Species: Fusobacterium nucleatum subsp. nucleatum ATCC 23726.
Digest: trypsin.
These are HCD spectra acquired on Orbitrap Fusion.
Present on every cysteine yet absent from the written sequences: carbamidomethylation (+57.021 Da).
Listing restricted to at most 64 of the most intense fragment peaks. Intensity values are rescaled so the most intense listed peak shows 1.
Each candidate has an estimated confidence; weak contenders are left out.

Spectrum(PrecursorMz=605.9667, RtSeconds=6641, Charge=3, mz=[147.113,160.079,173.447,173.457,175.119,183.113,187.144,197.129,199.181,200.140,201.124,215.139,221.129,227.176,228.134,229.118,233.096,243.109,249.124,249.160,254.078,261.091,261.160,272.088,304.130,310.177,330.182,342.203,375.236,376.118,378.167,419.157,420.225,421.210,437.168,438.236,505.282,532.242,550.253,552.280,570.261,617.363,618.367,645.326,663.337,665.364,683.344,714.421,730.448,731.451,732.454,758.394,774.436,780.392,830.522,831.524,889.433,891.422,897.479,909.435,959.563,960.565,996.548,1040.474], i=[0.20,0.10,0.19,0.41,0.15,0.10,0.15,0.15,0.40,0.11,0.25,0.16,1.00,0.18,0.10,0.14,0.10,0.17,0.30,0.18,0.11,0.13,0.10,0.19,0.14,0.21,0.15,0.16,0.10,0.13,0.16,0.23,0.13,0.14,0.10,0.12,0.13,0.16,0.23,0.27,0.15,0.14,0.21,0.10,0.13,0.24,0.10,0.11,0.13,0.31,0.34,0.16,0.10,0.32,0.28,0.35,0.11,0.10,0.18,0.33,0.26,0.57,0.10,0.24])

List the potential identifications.
LIDSSFIMEDLNQYK - secure

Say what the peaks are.
y1 = 147.113; a2 = 199.181; b2 = 227.176; y2 = 310.177; b3 = 342.203; int MED = 376.118; y3-H2O = 420.225; y3-NH3 = 421.210; int DSSF = 437.168; y3 = 438.236; y4 = 552.280; b6-H2O = 645.326; b6 = 663.337; y5 = 665.364; y6 = 780.392; y7-H2O = 891.422; y7 = 909.435; y8 = 1040.474

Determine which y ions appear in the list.
y1, y2, y3, y4, y5, y6, y7 and y8.

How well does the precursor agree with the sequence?
The computed m/z is 605.9660; the error is therefore +1.2 ppm.

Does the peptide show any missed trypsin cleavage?
Missed cleavages: none.